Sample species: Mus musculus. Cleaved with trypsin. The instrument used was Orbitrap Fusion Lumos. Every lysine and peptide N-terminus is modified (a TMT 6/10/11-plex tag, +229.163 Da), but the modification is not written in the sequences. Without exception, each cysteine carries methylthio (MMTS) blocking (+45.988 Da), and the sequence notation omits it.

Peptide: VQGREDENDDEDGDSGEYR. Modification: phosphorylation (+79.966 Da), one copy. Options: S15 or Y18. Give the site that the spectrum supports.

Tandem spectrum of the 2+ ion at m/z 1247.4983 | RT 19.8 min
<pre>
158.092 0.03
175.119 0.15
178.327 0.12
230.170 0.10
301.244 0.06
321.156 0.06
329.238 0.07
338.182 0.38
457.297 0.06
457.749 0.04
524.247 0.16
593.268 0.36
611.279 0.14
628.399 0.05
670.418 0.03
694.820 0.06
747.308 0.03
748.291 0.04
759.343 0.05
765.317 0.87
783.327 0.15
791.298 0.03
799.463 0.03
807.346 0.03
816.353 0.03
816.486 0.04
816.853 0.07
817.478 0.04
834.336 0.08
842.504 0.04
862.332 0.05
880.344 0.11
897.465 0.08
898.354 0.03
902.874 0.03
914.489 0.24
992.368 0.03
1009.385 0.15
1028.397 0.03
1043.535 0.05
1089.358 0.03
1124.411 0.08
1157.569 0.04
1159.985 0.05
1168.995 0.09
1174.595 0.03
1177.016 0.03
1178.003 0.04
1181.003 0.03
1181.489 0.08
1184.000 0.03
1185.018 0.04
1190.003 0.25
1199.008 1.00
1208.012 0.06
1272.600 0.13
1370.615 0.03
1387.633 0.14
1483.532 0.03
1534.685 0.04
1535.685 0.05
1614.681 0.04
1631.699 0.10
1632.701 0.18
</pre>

The ion evidence from y(2) at 338.182 and y(4) at 524.247 matches a modified S15 and not a modification on Y18. The modification resides on S15; written in full, VQGREDENDDEDGDS(ph)GEYR.

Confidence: secure
Peak identities: y(1)-NH3 158.09, y(1) 175.12, cleaved tag 230.17, a(1) 301.24, y(2)-NH3 321.16, b(1) 329.24, y(2) 338.18, b(2) 457.30, y(4) 524.25, y(5)-H3PO4 593.27, b(4) 670.42, y(7)-H3PO4 765.32, b(5) 799.46, b(12)-H2O 2+ 807.35, b(12) 2+ 816.35, y(8)-H3PO4 880.34, b(6)-NH3 897.47, b(6) 914.49, y(9)-H3PO4 1009.39, b(7) 1043.54, y(9)-H2O 1089.36, y(10)-H3PO4 1124.41, b(8) 1157.57, b(9) 1272.60, b(10) 1387.63, b(12)-NH3 1614.68, b(12) 1631.70, b(12) iso1 1632.70